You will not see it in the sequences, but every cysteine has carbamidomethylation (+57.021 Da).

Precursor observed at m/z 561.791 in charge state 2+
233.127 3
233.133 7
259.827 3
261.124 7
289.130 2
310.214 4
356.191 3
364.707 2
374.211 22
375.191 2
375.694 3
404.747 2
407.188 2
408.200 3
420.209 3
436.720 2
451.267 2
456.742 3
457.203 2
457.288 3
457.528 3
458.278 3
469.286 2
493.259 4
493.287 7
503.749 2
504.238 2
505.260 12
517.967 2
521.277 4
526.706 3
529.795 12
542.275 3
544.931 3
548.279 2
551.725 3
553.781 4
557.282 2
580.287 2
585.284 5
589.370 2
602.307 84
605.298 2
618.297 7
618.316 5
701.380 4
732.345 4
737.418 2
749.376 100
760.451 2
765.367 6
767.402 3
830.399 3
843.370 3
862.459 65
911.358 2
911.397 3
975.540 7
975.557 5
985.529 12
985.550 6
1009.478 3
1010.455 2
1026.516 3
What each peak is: 749.376 (y7), 602.307 (y6), 862.459 (y8), 374.211 (b3), 529.795 (prec-CH4SO 2+), 505.260 (y5), 975.540 (y9), 261.124 (b2), 233.133 (a2), 493.287 (a4), 585.284 (y6-NH3), 521.277 (b4), 732.345 (y7-NH3), 310.214 (b3-CH4SO), 375.191 (y7 2+), 289.130 (y2-NH3)
Leading candidate: M(+15.99)IIFPAAGMR
Conf.: very strong, 99%
Chemical formula: C50H83N13O12S2 | Share of listed intensity explained: 70% | Order not fixed by the main ion series: A6-R10

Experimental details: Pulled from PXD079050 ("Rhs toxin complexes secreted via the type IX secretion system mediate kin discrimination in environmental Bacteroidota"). Sample organism: Chryseobacterium nematophagum. Digest: trypsin. Acquisition was done on timsTOF HT.